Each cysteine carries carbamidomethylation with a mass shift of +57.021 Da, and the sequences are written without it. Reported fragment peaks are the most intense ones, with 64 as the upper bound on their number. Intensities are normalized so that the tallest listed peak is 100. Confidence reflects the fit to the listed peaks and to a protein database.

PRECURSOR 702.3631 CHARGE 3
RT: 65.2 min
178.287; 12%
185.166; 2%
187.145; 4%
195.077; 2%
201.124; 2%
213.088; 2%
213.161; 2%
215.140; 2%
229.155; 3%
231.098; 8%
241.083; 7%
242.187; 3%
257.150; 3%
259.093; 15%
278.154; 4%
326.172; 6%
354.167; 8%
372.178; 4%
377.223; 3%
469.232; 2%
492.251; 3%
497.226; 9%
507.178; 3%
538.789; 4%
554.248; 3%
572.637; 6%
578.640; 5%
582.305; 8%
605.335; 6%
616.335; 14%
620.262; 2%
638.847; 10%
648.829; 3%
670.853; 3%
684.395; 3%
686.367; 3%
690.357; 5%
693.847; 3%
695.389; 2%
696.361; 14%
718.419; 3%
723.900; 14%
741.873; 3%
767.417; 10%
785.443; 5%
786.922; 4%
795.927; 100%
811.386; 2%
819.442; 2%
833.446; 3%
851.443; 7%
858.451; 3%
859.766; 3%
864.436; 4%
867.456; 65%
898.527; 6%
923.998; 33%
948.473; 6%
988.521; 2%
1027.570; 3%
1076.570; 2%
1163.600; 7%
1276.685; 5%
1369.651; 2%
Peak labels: 278.15 (y2 +MK), 377.22 (y3 +V), 492.25 (y4 +D), 605.34 (y5 +I), 718.42 (y6 +I), 833.45 (y7 +D), 948.47 (y8 +D), 1076.57 (y9 +K), 538.79 (y9^2), 1163.60 (y10 +S), 582.31 (y10^2), 1276.69 (y11 +L), 638.85 (y11^2), 695.39 (y12^2 +I), 723.90 (y13^2 +G), 767.42 (y14^2 +S), 795.93 (y15^2 +G), 867.46 (y16^2 +E(+14.02)), 578.64 (y16^3), 924.00 (y17^2 +I), 616.34 (y17^3), 988.52 (y18^2 +E), 259.09 (b2 +EE), 372.18 (b3 +I), 786.92 (y15-H2O^2), 858.45 (y16-H2O^2), 241.08 (b2-H2O), 354.17 (b3-H2O), 497.23 (b4-H2O), 554.25 (b5-H2O), 811.39 (b8-H2O), 1369.65 (b13-H2O), 741.87 (b14-H2O^2), 231.10 (a2), 696.36 (precursor-H2O^3), 201.12 (internal-LS), 229.16 (internal-IE(+14.02)-CO), 257.15 (internal-IE(+14.02))
Best hit: EEIE(+14.02)GSGILSKDDIIDVMK - 0.90
PTMs: methylation on E4
Elemental formula: C90H153N21O34S
Monoisotopic mass: 2104.0610 Da
Cleavages seen: 17 of 18
Organism: Escherichia coli
Measured neutral mass: 2104.067 Da
Order taken from the database: M18-K19

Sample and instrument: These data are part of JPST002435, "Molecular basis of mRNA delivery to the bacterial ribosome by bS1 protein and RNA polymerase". Sampled organism(s): Escherichia coli. Recorded for this sample: fraction: peptide SEC fraction 7. Protein cleavage by trypsin. Precursors were fragmented using HCD; instrument: Orbitrap Fusion Lumos.